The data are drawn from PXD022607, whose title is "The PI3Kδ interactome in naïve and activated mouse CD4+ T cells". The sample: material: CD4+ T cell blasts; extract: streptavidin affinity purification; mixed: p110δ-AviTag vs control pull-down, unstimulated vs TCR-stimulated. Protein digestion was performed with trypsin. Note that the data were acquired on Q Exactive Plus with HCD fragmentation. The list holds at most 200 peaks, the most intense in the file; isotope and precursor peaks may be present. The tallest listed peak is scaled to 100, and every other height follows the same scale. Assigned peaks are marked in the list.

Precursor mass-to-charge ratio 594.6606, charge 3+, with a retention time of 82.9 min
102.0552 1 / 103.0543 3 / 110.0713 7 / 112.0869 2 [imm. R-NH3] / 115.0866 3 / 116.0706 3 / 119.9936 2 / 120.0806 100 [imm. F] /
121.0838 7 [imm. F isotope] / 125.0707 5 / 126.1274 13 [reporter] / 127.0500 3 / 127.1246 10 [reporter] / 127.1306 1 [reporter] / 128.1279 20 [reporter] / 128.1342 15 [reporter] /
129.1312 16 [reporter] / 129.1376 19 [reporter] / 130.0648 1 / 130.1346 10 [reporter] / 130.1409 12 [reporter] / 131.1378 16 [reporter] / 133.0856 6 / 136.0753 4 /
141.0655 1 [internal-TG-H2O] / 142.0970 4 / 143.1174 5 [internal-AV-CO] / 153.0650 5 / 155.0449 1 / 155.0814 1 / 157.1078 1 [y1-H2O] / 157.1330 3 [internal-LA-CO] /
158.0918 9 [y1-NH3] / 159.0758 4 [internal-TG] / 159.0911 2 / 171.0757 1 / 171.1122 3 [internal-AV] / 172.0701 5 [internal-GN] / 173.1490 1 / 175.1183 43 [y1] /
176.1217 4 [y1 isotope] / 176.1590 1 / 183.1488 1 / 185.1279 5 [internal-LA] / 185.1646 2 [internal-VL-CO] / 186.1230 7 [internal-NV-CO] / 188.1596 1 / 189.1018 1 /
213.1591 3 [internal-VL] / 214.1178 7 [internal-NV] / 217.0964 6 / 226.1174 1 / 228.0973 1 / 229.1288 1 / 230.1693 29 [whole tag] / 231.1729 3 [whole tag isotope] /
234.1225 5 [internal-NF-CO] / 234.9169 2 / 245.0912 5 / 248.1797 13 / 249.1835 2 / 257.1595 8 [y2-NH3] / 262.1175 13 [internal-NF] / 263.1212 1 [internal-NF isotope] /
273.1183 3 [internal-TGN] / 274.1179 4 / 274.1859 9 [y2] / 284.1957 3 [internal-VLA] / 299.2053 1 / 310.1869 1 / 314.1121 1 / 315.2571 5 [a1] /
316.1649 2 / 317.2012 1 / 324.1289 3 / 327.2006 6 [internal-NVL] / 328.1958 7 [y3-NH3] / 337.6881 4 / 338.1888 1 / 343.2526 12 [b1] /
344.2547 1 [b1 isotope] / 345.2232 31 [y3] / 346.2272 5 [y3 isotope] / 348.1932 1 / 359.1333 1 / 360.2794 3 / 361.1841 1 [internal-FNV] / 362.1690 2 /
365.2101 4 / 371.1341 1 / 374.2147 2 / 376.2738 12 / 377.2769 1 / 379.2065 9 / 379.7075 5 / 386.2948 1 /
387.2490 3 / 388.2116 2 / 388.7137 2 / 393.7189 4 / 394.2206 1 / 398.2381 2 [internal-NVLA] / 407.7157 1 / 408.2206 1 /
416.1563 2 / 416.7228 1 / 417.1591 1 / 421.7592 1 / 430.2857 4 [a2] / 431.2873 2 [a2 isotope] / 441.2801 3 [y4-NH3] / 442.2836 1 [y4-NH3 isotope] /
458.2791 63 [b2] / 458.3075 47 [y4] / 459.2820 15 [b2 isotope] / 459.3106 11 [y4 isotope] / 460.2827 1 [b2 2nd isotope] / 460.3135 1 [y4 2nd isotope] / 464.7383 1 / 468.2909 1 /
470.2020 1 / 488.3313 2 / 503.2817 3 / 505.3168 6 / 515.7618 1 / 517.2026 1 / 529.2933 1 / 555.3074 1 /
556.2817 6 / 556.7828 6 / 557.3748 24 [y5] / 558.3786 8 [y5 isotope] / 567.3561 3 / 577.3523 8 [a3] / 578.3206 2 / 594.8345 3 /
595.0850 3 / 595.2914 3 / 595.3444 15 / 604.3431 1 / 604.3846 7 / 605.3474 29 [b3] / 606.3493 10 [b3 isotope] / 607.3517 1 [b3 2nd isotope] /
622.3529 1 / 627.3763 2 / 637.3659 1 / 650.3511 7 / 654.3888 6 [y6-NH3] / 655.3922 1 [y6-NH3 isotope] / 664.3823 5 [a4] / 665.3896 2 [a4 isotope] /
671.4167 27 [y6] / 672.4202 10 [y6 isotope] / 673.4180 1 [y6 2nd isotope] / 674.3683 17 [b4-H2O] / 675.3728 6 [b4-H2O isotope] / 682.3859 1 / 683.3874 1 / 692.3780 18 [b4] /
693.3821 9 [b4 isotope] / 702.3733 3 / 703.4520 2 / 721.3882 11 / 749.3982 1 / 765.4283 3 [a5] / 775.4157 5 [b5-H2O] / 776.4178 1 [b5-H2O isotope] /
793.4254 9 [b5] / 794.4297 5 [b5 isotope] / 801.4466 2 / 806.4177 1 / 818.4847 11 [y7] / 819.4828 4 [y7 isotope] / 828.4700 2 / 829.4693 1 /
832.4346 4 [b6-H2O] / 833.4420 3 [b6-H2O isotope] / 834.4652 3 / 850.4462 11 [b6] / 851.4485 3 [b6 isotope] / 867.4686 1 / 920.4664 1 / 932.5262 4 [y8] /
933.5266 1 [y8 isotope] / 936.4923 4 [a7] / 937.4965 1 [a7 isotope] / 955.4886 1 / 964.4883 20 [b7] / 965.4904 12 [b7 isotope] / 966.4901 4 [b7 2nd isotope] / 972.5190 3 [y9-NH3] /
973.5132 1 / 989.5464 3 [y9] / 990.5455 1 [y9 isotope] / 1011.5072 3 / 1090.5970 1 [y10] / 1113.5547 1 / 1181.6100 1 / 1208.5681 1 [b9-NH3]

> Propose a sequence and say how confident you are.
(tmt)-LDFSTGNFNVLAVR (99%)

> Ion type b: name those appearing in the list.
b1, b2, b3, b4, b5, b6 and b7.

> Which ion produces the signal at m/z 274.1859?
The peak at m/z 274.1859 is assigned to y2, which represents the last 2 residues (VR), charge 1+.